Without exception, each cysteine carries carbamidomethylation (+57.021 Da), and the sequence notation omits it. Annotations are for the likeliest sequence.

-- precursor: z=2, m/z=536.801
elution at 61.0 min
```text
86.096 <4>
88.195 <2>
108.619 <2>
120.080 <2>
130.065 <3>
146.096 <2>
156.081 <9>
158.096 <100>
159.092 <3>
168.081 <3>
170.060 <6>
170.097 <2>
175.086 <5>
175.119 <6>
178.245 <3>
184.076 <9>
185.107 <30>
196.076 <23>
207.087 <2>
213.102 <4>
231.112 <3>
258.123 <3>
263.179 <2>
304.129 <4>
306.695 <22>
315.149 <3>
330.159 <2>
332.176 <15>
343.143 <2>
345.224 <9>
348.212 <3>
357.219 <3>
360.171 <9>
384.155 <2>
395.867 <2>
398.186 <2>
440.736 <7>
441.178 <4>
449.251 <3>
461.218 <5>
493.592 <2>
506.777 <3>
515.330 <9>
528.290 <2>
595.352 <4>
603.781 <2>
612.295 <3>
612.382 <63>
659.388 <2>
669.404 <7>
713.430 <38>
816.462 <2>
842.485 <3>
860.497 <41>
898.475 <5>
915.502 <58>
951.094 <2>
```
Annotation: imm L/I (86.096); imm F (120.080); imm W (159.092); y1 (175.119); a1 (185.107); b1 (213.102); y6 2+ (306.695); a2 (332.176); y3 (345.224); y7-H2O 2+ (348.212); y7 2+ (357.219); b2 (360.171); b3 (461.218); y5 (515.330); p-NH3 2+ (528.290); y6-NH3 (595.352); y6 (612.382); y7 (713.430); y8-H2O (842.485); y8 (860.497); b8 (898.475)
First choice: [Delta:H(2)C(2)]-WFTPGLGLR (prob. 0.65)
Precursor neutral mass: 1071.587 Da

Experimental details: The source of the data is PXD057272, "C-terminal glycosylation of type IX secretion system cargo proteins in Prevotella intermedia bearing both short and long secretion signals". The origin of the sample is Prevotella intermedia ATCC 25611 = DSM 20706. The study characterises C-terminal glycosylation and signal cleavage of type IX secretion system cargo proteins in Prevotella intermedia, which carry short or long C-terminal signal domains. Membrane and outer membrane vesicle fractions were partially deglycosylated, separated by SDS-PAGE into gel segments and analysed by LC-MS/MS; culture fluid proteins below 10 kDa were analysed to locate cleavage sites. Sample conditions: strain: ATCC 25611; medium: brain-heart infusion and tryptic soy broth with hemin, vitamin K and cysteine; time: 24 h growth. Proteins were proteolysed with trypsin. The experiment used Orbitrap Fusion Lumos as its mass spectrometer.